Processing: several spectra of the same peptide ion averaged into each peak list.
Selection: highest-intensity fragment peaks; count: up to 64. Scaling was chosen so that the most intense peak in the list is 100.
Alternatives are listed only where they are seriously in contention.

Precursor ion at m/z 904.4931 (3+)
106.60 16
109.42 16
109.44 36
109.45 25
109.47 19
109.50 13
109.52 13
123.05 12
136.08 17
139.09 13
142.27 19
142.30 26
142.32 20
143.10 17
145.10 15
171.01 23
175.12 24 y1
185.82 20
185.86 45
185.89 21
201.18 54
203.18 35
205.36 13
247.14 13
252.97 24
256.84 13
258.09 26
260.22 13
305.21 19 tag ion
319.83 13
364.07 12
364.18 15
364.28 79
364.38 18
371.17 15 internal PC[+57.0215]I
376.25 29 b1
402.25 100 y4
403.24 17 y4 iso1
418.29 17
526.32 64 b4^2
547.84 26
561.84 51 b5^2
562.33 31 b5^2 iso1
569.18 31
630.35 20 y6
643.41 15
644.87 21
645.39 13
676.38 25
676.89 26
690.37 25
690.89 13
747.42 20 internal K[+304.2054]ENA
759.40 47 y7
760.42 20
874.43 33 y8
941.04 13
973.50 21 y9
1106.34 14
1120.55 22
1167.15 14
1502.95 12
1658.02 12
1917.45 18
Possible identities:
* [+304.2054]-AK[+304.2054]ENAPC[+57.0215]IVFVDEIDAVGR (prob. 0.99)
Modifications: an iTRAQ 8-plex tag on the N-terminus, an iTRAQ 8-plex tag on K2 and carbamidomethylation on C7
Intensity explained: 32%
Residues the ladder does not order: K2-N4, P6-F10, I14-D15, A16-G18

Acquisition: Material from Arabidopsis thaliana was analysed. Dissociation method: HCD.